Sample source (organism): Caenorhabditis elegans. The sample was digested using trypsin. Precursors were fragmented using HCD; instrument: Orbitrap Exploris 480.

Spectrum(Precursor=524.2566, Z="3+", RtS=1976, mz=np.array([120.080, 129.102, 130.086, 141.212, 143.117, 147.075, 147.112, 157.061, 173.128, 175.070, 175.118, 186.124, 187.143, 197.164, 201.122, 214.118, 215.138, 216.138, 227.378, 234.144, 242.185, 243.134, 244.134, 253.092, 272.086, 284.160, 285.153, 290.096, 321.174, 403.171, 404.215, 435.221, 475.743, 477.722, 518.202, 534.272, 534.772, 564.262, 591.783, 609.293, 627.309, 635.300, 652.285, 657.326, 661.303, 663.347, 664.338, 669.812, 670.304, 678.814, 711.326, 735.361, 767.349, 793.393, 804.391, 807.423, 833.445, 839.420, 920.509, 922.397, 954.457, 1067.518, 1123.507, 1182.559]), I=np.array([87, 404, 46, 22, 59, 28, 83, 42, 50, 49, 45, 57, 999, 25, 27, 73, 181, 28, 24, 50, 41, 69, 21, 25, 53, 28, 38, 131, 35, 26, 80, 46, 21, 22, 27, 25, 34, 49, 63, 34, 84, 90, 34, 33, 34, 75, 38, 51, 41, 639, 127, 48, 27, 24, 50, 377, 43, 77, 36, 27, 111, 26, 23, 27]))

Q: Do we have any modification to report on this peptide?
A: No modifications to list.

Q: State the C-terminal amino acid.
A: K, that is, lysine.

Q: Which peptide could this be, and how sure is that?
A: TLSSDLDKFENSSK, 99%

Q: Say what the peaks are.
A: 120.080 (imm(F)), 129.102 (y1-H2O), 130.086 (y1-NH3), 147.075 (int(SS-CO)), 147.112 (y1), 157.061 (int(SS-H2O)), 173.128 (int(LS-CO)), 175.070 (int(SS)), 187.143 (a2), 201.122 (int(LS)), 215.138 (b2), 216.138 (y2-H2O), 234.144 (y2), 272.086 (int(SSD-H2O)), 284.160 (b3-H2O), 290.096 (int(SSD)), 321.174 (y3), 435.221 (y4), 477.722 (y8++), 534.272 (y9++), 564.262 (y5), 591.783 (y10++), 635.300 (y11++), 669.812 (y12-H2O++), 670.304 (y12-NH3++), 678.814 (y12++), 711.326 (y6), 735.361 (y13++), 839.420 (y7), 954.457 (y8), 1067.518 (y9), 1182.559 (y10)

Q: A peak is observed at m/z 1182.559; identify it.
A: m/z 1182.559 is due to y10, that is, the last 10 residues (DLDKFENSSK), charge 1+.

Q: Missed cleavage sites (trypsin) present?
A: No cut occurred after K8, so the count is 1.